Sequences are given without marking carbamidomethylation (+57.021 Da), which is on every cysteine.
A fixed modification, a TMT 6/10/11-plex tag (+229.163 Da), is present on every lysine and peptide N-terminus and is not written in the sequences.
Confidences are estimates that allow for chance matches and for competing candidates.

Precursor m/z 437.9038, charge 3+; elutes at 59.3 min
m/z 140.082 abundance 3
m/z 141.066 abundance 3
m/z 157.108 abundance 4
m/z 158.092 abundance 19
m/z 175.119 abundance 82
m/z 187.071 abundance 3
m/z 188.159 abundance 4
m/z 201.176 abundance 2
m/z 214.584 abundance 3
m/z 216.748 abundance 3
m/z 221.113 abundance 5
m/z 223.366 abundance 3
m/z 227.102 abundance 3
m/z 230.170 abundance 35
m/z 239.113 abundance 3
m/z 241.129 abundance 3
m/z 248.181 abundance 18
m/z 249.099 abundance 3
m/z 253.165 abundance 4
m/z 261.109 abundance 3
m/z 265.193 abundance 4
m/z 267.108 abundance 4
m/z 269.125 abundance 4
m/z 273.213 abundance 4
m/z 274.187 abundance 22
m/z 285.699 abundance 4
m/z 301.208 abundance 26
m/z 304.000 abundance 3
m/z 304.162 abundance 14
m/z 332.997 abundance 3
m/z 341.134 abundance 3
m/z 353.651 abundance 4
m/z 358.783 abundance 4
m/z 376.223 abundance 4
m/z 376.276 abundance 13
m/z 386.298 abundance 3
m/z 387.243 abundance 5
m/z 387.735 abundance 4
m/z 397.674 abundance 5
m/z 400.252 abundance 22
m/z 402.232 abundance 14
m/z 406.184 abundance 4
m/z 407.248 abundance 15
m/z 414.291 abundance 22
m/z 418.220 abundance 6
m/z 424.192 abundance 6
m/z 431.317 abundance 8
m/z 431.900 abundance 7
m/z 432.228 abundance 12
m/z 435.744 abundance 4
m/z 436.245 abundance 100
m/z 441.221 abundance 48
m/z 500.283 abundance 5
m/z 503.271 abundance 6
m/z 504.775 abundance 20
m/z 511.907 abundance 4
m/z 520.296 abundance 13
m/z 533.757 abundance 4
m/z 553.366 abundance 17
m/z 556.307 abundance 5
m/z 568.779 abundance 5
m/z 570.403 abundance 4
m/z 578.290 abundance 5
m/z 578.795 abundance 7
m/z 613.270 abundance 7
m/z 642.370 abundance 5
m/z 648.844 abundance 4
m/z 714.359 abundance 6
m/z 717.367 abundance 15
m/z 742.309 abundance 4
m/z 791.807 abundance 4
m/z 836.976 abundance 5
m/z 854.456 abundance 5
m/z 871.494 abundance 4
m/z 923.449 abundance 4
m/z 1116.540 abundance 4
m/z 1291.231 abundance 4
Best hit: ALREGDHER (almost certain, 99%)
Mods: only the fixed ones
Chemical formula: C51[13C]4H91N18[15N]O18
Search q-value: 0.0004
Order not shown by the fragments: G5-D6
Fragment annotation: b6++ at 436.245 | y1 at 175.119 | y3 at 441.221 | intact tag at 230.170 | b1 at 301.208 | b2 at 414.291 | b7++ at 504.775 | y1-NH3 at 158.092 | b3-NH3 at 553.366 | y2 at 304.162 | parent-NH3+++ at 432.228 | parent-H2O+++ at 431.900 | y5 at 613.270 | y3-NH3 at 424.192 | y3++ at 221.113 | b6-NH3 at 854.456 | int(HE) at 267.108 | y6 at 742.309 | b3++ at 285.699 | y1-H2O at 157.108 | a1 at 273.213 | a2 at 386.298 | int(HE-CO) at 239.113 | int(EG) at 187.071 | int(HE-H2O) at 249.099

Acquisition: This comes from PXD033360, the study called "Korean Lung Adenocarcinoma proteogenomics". The analysed material came from Homo sapiens. Recorded for this sample: material: lung tissue; clinical group: never-smoker lung adenocarcinoma without EGFR or ALK alteration; extract: tryptic peptides, high-pH reversed-phase fraction, global proteome; fraction: 17. Digestion protease: trypsin. Tandem mass spectra were obtained on Q Exactive by means of HCD fragmentation.